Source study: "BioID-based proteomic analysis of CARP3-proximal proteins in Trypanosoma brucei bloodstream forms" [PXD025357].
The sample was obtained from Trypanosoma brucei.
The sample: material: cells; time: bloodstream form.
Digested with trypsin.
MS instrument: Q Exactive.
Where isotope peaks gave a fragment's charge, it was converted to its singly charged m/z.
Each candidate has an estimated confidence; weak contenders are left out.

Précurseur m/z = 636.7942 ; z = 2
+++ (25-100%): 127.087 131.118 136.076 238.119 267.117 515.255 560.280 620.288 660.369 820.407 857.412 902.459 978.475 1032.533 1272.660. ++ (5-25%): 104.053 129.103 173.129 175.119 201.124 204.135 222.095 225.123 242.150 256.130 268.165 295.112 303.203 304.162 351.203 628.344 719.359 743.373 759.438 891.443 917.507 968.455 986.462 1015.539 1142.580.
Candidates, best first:
* MYSATVSDDVGK [firm]
PTMs: none
Chemical formula: C53H85N13O21S
Intensity explained: 34%
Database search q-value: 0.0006
Measured neutral mass: 1271.574 Da
Order taken from the database: M1-Y2, S7-D9, G11-K12
Fragment annotation: 267.117 = a2, 978.475 = y10, 136.076 = immonium Y, 620.288 = y6, 820.407 = y8, 104.053 = immonium M, 295.112 = b2, 891.443 = y9, 719.359 = y7, 303.203 = y3, 204.135 = y2, 129.103 = y1-H2O